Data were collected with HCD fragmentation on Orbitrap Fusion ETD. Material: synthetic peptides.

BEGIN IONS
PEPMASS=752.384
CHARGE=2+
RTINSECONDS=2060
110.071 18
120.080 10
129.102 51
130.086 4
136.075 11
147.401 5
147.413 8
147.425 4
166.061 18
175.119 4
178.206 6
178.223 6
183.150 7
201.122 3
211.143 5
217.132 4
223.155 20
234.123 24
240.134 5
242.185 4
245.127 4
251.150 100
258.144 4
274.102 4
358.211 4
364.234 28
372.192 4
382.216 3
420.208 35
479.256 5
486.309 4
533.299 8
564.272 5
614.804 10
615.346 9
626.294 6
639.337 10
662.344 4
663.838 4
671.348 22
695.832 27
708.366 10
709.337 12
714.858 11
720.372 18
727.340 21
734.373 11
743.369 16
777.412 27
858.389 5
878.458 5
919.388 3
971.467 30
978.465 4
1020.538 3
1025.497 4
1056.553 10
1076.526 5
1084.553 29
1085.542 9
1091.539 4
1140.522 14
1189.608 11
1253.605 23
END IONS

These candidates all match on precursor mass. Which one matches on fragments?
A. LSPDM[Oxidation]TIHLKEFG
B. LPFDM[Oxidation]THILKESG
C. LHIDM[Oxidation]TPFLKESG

LHIDM[Oxidation]TPFLKESG, candidate C. How many b and y ions does each candidate match? 4 for A, 10 for B and 17 for C.

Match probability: 90%
Peak assignments: 420.208 [y4]; 533.299 [y5]; 777.412 [y7]; 878.458 [y8]; 1025.497 [y9]; 1140.522 [y10]; 1253.605 [y11]; 695.832 [y12++]; 251.150 [b2]; 364.234 [b3]; 479.256 [b4]; 626.294 [b5]; 727.340 [b6]; 971.467 [b8]; 1084.553 [b9]; 671.348 [b11++]; 714.858 [b12++]; 274.102 [y3-H2O]; 662.344 [y6-H2O]; 1076.526 [y10-CH4SO]; 1189.608 [y11-CH4SO]; 663.838 [y12-CH4SO++]; 709.337 [b6-H2O]; 1020.538 [b9-CH4SO]; 223.155 [a2]; 1056.553 [a9]; 720.372 [prec-CH4SO++]; 743.369 [prec-H2O++]; 217.132 [int(PF-CO)]; 240.134 [int(KE-H2O)]; 242.185 [int(LK)]; 245.127 [int(PF)]; 258.144 [int(KE)]; 358.211 [int(PFL)]; 486.309 [int(PFLK)]; 615.346 [int(PFLKE)]; 110.071 [immonium H]; 120.080 [immonium F]; 1085.542 [b9 isotope]